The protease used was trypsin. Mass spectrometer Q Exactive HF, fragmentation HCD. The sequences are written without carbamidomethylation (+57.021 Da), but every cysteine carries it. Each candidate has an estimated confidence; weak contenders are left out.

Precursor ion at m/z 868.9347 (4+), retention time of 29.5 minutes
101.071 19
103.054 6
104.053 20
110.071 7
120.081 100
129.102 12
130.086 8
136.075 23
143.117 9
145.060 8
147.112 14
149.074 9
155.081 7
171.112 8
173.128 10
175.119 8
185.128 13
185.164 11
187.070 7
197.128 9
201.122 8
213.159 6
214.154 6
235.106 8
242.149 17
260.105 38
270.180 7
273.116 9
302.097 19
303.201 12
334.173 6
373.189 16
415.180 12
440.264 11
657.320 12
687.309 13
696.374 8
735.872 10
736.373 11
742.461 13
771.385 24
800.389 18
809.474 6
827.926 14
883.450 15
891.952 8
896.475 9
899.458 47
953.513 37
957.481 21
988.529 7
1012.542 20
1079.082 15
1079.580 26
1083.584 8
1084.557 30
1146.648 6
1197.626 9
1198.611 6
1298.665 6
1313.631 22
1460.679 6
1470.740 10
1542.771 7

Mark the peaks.
m/z 101.071: Q immonium
m/z 104.053: M immonium
m/z 110.071: H immonium
m/z 120.081: F immonium
m/z 129.102: y1-H2O
m/z 130.086: y1-NH3
m/z 136.075: Y immonium
m/z 145.060: int. GS
m/z 147.112: y1
m/z 173.128: a2
m/z 185.128: int. LA
m/z 185.164: int. LV-CO
m/z 187.070: int. AD
m/z 201.122: b2
m/z 213.159: int. LV
m/z 214.154: int. QL-CO
m/z 242.149: int. QL
m/z 260.105: int. MQ
m/z 302.097: int. ADD
m/z 303.201: y3
m/z 373.189: int. MQL
m/z 415.180: int. IADD
m/z 440.264: y4
m/z 657.320: b12(2+)
m/z 687.309: b6
m/z 696.374: y6
m/z 735.872: y14(2+)
m/z 736.373: y14(2+)+i
m/z 771.385: y15(2+)
m/z 800.389: b7
m/z 809.474: y7
m/z 827.926: y16(2+)
m/z 883.450: y17-NH3(2+)
m/z 891.952: y17(2+)
m/z 899.458: b8
m/z 953.513: y9
m/z 957.481: y18(2+)
m/z 1012.542: b9
m/z 1083.584: b10
m/z 1084.557: y10
m/z 1197.626: y11
m/z 1198.611: b11
m/z 1298.665: y12
m/z 1313.631: b12
m/z 1460.679: b13
m/z 1470.740: y14

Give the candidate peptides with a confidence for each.
SLADHYLVIADDFVMQLAGDTLMGSLQQHGVK (prob. 99%)

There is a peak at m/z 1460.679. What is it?
The signal at m/z 1460.679 is annotated b13: the first 13 residues (SLADHYLVIADDF), charge 1+.

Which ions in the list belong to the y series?
y1, y3, y4, y6, y7, y9, y10, y11, y12, y14, y15, y16, y17 and y18.

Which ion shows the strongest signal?
The peak at m/z 120.081 is assigned to F immonium, which represents the immonium ion of phenylalanine.